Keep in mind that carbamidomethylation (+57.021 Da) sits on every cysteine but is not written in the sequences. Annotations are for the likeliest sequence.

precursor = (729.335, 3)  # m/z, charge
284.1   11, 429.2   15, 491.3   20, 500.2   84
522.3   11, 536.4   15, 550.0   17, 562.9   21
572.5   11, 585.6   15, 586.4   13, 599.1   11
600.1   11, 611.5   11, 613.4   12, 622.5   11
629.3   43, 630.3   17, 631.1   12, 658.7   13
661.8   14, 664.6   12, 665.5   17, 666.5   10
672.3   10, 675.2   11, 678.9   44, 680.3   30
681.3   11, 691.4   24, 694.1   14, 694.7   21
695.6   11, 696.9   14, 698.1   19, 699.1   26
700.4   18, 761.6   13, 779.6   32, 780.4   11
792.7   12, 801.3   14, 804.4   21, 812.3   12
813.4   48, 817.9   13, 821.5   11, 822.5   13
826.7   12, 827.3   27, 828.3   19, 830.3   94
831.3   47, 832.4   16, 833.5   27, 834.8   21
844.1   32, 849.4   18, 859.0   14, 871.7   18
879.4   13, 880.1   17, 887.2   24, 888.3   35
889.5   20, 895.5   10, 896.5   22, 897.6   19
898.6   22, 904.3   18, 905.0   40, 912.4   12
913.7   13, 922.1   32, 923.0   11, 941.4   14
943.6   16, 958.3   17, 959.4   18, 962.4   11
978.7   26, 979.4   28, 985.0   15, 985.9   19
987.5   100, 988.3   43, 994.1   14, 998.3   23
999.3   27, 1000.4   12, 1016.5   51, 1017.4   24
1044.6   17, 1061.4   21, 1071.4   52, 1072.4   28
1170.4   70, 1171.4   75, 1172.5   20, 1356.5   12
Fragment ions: 429.2 is y3; 500.2 is y4; 629.3 is y5; 830.3 is y7; 822.5 is y13(2+); 922.1 is y15(2+); 987.5 is y16(2+); 827.3 is b7; 1071.4 is b9; 536.4 is b9(2+); 1170.4 is b10; 1356.5 is b11; 678.9 is b11(2+); 779.6 is b13(2+); 844.1 is b14(2+); 879.4 is b15(2+); 959.4 is b16(2+); 812.3 is y7-H2O; 680.3 is b6 or y11(2+); 1016.5 is y8 or b17(2+); 630.3 is y5 isotope; 831.3 is y7 isotope; 1072.4 is b9 isotope
Match: VLMAQHFDEVWNSEACNK(+8.01) [0.99]
PTMs: a heavy SILAC label on K18
Formula: C88[13C]6H140N24[15N]2O30S2
Theoretical neutral mass: 2184.9812 Da
Bonds covered: 11 of 17
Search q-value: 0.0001
From protein: ATP-dependent DNA helicase Q1 (RECQL, P46063)
Protein positions: 456-473
Precursor neutral mass: 2184.983 Da

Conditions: The sample under study is from Homo sapiens. Protein cleavage by trypsin. For these measurements the instrument was LTQ Orbitrap Velos and fragmentation was done by CID. MS2 resolution: low (0.5 m/z tolerance).